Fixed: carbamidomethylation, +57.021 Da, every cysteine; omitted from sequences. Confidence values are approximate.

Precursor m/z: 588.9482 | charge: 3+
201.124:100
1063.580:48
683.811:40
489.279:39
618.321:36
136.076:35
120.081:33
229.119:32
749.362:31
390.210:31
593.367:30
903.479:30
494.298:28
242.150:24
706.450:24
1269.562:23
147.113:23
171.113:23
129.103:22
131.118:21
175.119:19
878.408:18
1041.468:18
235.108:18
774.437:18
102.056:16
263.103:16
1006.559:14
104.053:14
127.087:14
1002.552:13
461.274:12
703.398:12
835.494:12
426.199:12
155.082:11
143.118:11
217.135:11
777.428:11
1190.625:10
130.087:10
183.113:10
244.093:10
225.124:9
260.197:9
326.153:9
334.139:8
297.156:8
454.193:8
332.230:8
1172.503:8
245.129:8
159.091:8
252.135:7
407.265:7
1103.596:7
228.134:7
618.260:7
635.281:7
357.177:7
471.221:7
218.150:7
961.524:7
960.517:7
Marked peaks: 175.119: y(1) +R; 390.210: y(3) +SQ; 489.279: y(4) +V; 618.321: y(5) +E; 749.362: y(6) +M; 878.408: y(7) +E; 1041.468: y(8) +Y; 1172.503: y(9) +M; 1269.562: y(10) +P; 635.281: y(10)++; 683.811: y(11)++ +P; 229.119: b(2) +DI; 201.124: a(2); 252.135: internal GPP; 326.153: internal PPM; 618.260: internal PPMYE; 102.056: immonium E; 104.053: immonium M; 136.076: immonium Y
Possible sequences: {"DILGPPMYEMEVSQR": 0.99}
Modified residues: none | Elemental formula: C76H121N19O25S2 | Intensity explained: 43% | Bond coverage: 11 of 14 | Source protein: Lon protease homolog 2, peroxisomal (LONP2, Q86WA8) | Position in protein: 636-650 | Protein's organism: Homo sapiens
Likely co-fragmented peptide: LGGNEIVSFLK (2+), giving 147.113: y(1); 171.113: b(2); 228.134: b(3); 260.197: y(2); 407.265: y(3); 471.221: b(5); 494.298: y(4); 593.367: y(5); 706.450: y(6); 835.494: y(7); 1006.559: y(9); 1063.580: y(10)

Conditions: The sample under study is from Homo sapiens. Experimental condition: material: kidney tissue; method: LC-MS/MS, Q Exactive HF. The protease here was trypsin. The experiment used HCD for fragmentation.